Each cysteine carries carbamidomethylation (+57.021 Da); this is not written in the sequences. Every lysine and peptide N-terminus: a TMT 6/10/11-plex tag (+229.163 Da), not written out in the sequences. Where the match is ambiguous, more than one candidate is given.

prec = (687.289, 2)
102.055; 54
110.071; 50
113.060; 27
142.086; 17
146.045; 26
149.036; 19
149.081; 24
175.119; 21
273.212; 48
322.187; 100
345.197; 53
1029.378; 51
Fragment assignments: y1 +R 175.119, y2 +F 322.187, y7 1029.378, b1 +D 345.197, H immonium 110.071
Assignment: DPHY(ph)DDFR, 90%
Modifications: phosphorylation on Y4
Chemical formula: C55[13C]4H82N14[15N]O21P
Theoretical neutral mass: 1372.5652 Da
Backbone bonds with an ion: 3 of 7
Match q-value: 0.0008
From protein: Lipolysis-stimulated lipoprotein receptor (LSR, Q86X29)
Position in protein: 548-555
Order not fixed by the main ion series: P2-D6

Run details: Species sampled: Homo sapiens. Recorded for this sample: material: epithelial cells; health: HER2-positive breast cancer; extract: phosphotyrosine immunoprecipitation and IMAC phosphopeptide enrichment. Proteolysis was carried out with trypsin. Measured on Q Exactive (HCD).